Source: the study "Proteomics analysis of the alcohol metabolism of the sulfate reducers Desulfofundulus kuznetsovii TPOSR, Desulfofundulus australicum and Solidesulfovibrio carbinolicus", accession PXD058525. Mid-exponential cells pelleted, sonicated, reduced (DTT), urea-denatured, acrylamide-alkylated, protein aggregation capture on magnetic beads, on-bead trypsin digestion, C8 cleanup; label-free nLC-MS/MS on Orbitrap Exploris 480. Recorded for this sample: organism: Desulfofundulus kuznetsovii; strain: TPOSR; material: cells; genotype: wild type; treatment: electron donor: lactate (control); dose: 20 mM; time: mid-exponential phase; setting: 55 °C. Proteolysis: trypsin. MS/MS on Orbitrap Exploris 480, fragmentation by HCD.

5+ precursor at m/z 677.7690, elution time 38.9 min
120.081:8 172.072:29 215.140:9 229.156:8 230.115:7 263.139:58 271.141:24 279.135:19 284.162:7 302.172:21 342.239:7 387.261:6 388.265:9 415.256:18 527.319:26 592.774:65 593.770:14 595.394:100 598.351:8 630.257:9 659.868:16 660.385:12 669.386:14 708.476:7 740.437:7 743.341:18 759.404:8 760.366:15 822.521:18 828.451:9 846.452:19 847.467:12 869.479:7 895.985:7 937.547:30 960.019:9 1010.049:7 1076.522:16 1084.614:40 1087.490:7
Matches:
1. M(ox)RKFKVLVNGEPFEVQVQEIQEAAAPPSVK (very likely, 90%)
Modifications: oxidation on M1
Calculated monoisotopic mass: 3383.7911 Da
Precursor error: +5.2 ppm
Share of listed intensity explained: 19%
Bond coverage: 9 of 29
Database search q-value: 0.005
Peaks accounted for: 120.081 is Imm-F, 229.156 is y2-NH3, 527.319 is y5, 598.351 is y6, 659.868 is b11²⁺, 669.386 is y7, 740.437 is y8, 846.452 is b14²⁺, 847.467 is y16²⁺, 869.479 is y9, 895.985 is b15²⁺, 960.019 is b16²⁺